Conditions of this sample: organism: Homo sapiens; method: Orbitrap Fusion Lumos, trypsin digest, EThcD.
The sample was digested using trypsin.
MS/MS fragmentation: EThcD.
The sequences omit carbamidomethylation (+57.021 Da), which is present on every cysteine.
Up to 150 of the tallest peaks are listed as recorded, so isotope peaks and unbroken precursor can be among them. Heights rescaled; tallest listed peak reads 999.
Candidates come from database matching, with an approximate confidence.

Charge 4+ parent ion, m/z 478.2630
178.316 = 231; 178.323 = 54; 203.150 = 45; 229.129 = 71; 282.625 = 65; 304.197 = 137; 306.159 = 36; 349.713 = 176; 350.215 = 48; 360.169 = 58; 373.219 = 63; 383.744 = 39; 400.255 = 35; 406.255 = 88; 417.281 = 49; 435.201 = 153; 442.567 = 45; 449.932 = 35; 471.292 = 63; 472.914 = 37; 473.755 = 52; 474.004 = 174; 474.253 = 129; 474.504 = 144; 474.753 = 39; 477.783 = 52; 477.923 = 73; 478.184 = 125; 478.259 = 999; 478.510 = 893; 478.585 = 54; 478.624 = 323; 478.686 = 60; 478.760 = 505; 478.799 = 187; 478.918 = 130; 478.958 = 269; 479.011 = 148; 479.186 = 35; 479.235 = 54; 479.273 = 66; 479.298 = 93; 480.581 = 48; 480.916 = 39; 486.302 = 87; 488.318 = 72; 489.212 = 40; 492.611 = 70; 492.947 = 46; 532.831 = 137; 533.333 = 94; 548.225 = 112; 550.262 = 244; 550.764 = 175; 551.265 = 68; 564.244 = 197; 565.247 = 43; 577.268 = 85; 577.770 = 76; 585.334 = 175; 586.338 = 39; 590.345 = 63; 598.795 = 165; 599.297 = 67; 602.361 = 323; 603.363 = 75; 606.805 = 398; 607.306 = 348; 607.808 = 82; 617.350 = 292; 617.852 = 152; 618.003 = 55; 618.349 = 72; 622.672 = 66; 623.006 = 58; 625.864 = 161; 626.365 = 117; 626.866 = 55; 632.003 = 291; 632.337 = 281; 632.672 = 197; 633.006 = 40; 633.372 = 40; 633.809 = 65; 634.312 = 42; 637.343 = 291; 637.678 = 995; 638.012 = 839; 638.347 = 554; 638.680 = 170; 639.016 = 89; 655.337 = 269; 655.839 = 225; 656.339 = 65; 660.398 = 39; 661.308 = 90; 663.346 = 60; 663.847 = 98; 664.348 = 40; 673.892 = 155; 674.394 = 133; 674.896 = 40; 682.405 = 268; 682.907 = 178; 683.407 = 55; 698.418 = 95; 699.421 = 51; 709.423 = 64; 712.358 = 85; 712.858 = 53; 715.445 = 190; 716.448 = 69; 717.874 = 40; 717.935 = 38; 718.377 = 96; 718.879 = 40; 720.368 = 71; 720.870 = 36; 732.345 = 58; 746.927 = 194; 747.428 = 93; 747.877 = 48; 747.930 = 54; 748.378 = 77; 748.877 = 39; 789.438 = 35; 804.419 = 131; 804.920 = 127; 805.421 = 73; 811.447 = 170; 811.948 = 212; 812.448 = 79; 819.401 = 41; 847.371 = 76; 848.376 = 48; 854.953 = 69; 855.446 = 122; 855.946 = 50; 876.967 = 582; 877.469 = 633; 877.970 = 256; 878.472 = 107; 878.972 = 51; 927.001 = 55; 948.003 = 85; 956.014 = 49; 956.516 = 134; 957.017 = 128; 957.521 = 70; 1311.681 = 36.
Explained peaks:
mz,ion
306.159,y2 +MR
435.201,y3 +E
564.244,y4 +E
282.625,y4^2+
550.262,y9^2+
606.805,y10^2+ +L
663.346,y11^2+ +L
442.567,y11^3+
720.368,y12^2+ +N
480.581,y12^3+
548.225,z4
661.308,z5 +L
732.345,z6 +A
847.371,z7 +D
598.795,z10^2+ +LVH
655.337,z11^2+ +L
712.358,z12^2+ +N
747.877,z13^2+ +A
804.419,z14^2+ +L
400.255,b4
471.292,b5 +A
585.334,b6 +N
698.418,b7 +L
349.713,b7^2+
406.255,b8^2+ +L
617.350,b12^2+
673.892,b13^2+ +L
492.611,b14^3+ +E
203.150,c2 +KG
304.197,c3 +T
417.281,c4 +L
488.318,c5 +A
602.361,c6 +N
715.445,c7 +L
532.831,c10^2+ +LVH
590.345,c11^2+ +D
682.405,c13^2+ +AL
746.927,c14^2+ +E
811.447,c15^2+ +E
876.967,c16^2+ +M
848.376,z7+H
473.755,parent-H2O^4+
474.004,parent-NH3^4+
478.259,parent^4+
637.343,parent^3+
350.215,b7^2+ iso1
474.253,parent-NH3^4+ iso1
474.504,parent-NH3^4+ iso2
474.753,parent-NH3^4+ iso3
478.510,parent^4+ iso1
480.916,y12^3+ iso1
492.947,b14^3+ iso1
533.333,c10^2+ iso1
550.764,y9^2+ iso1
551.265,y9^2+ iso2
565.247,y4 iso1
586.338,b6 iso1
599.297,z10^2+ iso1
603.363,c6 iso1
607.306,y10^2+ iso1
607.808,y10^2+ iso2
617.852,b12^2+ iso1
618.349,b12^2+ iso2
655.839,z11^2+ iso1
656.339,z11^2+ iso2
674.394,b13^2+ iso1
674.896,b13^2+ iso2
682.907,c13^2+ iso1
683.407,c13^2+ iso2
699.421,b7 iso1
712.858,z12^2+ iso1
716.448,c7 iso1
720.870,y12^2+ iso1
747.428,c14^2+ iso1
747.930,c14^2+ iso2
748.378,z13^2+ iso1
748.877,z13^2+ iso2
804.920,z14^2+ iso1
805.421,z14^2+ iso2
811.948,c15^2+ iso1
812.448,c15^2+ iso2
877.469,c16^2+ iso1
877.970,c16^2+ iso2
878.472,c16^2+ iso3
Match: KGTLANLLVHDALEEMR
ID confidence: strong, 90%
Other contenders: none
Mods: none; Molecular formula: C82H140N24O26S; Calculated mass: 1909.0091 Da; Intensity explained: 59%; Bonds covered: 14 of 16; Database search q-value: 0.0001; Observed mass: 1909.023 Da